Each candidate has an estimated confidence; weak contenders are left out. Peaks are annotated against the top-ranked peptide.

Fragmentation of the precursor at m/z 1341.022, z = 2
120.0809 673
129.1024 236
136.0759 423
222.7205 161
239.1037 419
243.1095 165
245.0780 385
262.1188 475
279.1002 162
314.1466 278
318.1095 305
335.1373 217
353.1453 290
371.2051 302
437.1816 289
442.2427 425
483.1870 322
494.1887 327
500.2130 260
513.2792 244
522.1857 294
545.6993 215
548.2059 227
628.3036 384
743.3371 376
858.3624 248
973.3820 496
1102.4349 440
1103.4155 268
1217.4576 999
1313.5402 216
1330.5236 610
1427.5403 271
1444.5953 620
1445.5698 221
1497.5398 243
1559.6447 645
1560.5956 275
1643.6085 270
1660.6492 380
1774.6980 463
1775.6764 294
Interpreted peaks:
120.0809	immonium F
136.0759	immonium Y
239.1037	y2
243.1095	int NQ
245.0780	int DE
262.1188	int FN
279.1002	int YD
314.1466	int NQA
335.1373	y3-H2O
353.1453	y3
371.2051	b3
442.2427	b4
483.1870	y4-NH3
494.1887	int DTNY
500.2130	y4
513.2792	b5
522.1857	int NYDE
628.3036	b6
743.3371	b7
858.3624	b8
973.3820	b9
1102.4349	b10
1217.4576	b11
1330.5236	b12
1427.5403	b13-NH3
1444.5953	b13
1643.6085	b15-NH3
1660.6492	b15
1774.6980	b16
Shortlist:
1. KNQAADDDDEDLNDTNYDEFNGY - 0.99
Formula: C110H153N29O50 | Theoretical neutral mass: 2680.0321 Da | Share of listed intensity explained: 76% | Cleavages seen: 16 of 22 | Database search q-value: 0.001 | From protein: Pre-mRNA-processing factor 6 (PRPF6, O94906) | Neutral mass: 2680.029 Da | Residues the ladder does not order: K1-Q3, D14-T15, Y17-E19, G22-Y23

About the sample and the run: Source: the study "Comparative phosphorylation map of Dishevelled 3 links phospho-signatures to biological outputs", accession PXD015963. The sample was obtained from Homo sapiens. Experimental condition: strain: HEK293T; material: cells, anti-FLAG immunoprecipitate (DVL3 gel band); genotype: FLAG-DVL3 overexpression; treatment: Aurora A co-expression; extract: TiO2 phosphopeptide enrichment. Proteins were cut into peptides with trypsin. The measurements used LTQ Orbitrap Elite as the mass spectrometer and HCD for fragmentation.